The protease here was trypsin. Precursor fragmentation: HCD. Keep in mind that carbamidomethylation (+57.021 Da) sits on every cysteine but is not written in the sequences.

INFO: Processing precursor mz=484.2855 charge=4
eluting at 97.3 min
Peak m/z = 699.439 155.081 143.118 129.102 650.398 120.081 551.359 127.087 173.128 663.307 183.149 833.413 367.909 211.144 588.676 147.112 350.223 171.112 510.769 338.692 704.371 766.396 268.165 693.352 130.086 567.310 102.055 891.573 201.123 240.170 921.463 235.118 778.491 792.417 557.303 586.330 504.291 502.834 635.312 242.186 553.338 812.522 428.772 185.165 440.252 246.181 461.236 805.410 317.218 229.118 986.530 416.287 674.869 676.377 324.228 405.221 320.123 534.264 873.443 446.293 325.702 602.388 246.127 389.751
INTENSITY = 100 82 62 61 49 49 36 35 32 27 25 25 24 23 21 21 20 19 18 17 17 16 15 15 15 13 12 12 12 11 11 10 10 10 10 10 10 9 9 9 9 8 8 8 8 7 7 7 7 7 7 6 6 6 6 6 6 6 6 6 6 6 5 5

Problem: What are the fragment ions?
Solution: 102.055 is E immonium, 120.081 is F immonium, 129.102 is y(1)-H2O, 130.086 is y(1)-NH3, 143.118 is a(2), 147.112 is y(1), 171.112 is b(2), 246.181 is y(2), 317.218 is y(3), 324.228 is int PLL, 325.702 is y(6) 2+, 367.909 is y(10) 3+, 389.751 is y(7) 2+, 405.221 is int PHVA, 416.287 is y(4), 446.293 is y(8) 2+, 502.834 is y(9) 2+, 504.291 is int PHVAV, 534.264 is int TREF, 551.359 is y(10) 2+, 557.303 is b(5), 588.676 is y(15) 3+, 650.398 is y(6), 676.377 is a(6), 704.371 is b(6), 778.491 is y(7), 833.413 is b(7), 891.573 is y(8)

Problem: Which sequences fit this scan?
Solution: AVTREFEPLLKPHVAVK
Reliability: secure
Other possibilities: none in contention
Apparently also in the isolation window: DGFLVEVSESSRK, charge 3, m/z 484.92; its peaks: 320.123 is b(3), 693.352 is y(6), 792.417 is y(7), 921.463 is y(8)